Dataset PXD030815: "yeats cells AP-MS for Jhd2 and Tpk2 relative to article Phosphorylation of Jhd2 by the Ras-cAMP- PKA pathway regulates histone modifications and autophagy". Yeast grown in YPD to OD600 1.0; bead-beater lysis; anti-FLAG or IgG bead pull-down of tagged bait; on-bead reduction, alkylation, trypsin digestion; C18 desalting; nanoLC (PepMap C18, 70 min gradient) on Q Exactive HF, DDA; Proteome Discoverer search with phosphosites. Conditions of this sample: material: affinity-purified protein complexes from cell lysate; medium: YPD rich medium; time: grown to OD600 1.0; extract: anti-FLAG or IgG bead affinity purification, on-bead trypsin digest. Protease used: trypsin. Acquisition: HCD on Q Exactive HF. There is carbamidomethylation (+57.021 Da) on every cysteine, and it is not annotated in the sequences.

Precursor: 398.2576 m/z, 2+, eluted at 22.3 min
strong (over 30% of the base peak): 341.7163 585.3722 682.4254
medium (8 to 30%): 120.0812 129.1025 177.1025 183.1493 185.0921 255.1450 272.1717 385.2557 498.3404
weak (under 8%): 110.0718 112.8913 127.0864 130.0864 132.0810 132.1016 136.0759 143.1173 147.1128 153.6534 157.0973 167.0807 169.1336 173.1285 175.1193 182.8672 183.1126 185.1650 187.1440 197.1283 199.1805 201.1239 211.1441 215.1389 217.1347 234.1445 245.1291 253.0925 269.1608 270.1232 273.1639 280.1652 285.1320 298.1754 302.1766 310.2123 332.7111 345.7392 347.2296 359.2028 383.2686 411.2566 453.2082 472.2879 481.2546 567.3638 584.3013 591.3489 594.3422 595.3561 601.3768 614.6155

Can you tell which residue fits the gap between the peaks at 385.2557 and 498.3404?
They sit 113.0847 apart, and that matches leucine or isoleucine (L/I) (residue mass 113.0841).

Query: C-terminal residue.
R, that is, arginine.

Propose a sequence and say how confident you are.
LPSLLPR 99%

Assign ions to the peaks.
y5	585.3722
y6^2	341.7163
y6	682.4254
y4	498.3404
y3	385.2557
a2	183.1493
int. PS	185.0921
y2	272.1717
y2-NH3	255.1450
int. PS-CO	157.0973
b2	211.1441
b3	298.1754
y1	175.1193
int. SL	201.1239
b3-H2O	280.1652
y5-H2O	567.3638
int. SL-CO	173.1285
b4	411.2566
a4	383.2686
int. PS-H2O	167.0807
int. SL-H2O	183.1126
y6-H2O^2	332.7111

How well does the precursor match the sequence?
By calculation the m/z is 398.2580, which means an error of -1.0 ppm.

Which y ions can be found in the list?
y1, y2, y3, y4, y5 and y6.

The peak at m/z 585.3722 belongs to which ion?
The annotation at m/z 585.3722 is y5, which stands for the last 5 residues (SLLPR), charge 1+.